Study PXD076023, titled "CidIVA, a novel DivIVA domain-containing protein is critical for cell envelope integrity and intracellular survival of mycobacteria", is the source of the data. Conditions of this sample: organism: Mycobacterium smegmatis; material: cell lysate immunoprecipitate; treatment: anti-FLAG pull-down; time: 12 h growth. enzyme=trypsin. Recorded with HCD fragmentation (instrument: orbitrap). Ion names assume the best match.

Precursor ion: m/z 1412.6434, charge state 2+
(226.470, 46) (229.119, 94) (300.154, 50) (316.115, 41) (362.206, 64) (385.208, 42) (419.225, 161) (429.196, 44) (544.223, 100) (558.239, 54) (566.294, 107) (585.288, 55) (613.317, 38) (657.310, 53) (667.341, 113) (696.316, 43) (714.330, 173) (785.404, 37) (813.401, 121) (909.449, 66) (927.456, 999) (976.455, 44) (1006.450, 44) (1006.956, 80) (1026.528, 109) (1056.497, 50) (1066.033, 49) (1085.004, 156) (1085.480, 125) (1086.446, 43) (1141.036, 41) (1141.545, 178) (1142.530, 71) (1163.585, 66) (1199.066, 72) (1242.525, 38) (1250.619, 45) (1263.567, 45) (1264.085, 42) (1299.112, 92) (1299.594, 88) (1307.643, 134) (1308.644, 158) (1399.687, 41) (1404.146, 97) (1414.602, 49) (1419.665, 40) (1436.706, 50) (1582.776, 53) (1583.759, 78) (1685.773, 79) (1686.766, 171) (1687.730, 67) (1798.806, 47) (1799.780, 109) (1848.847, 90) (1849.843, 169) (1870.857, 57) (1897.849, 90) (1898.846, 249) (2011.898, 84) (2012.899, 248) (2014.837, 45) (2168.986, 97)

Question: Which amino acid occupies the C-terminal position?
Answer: It is lysine (K).

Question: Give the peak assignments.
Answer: y4 (362.21); y5 +G (419.23); y6 +F (566.29); y7 +T (667.34); y9 +PY (927.46); y10 +V (1026.53); y11 +H (1163.59); y12 +S (1250.62); y13 +G (1307.64); y15 +FQ (1582.78); y16 +C (1685.77); y17 +Y (1848.85); y18 +Y (2011.90); y18²⁺ (1006.45); y21²⁺ +LGV (1141.04); b2 +VE (229.12); b3 +A (300.15); b4 +E (429.20); b5 +D (544.22); b6 +L (657.31); b7 +G (714.33); b8 +V (813.40); b9 +Y (976.46); b11 +YC (1242.53); b17 (1897.85); y9-H2O (909.45); b7-H2O (696.32); a8 (785.40); prec-NH3²⁺ (1404.15); int AED (316.12); int DLGV (385.21); y18²⁺ M+1 (1006.96); y13 M+1 (1308.64); y17 M+1 (1849.84)

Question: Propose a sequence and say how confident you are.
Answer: VEAEDLGVYYCFQGSHVPYTFGGGTK (prob. 99%)

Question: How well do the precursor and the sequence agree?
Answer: The m/z calculates to 1412.6498, so the error is -4.5 ppm.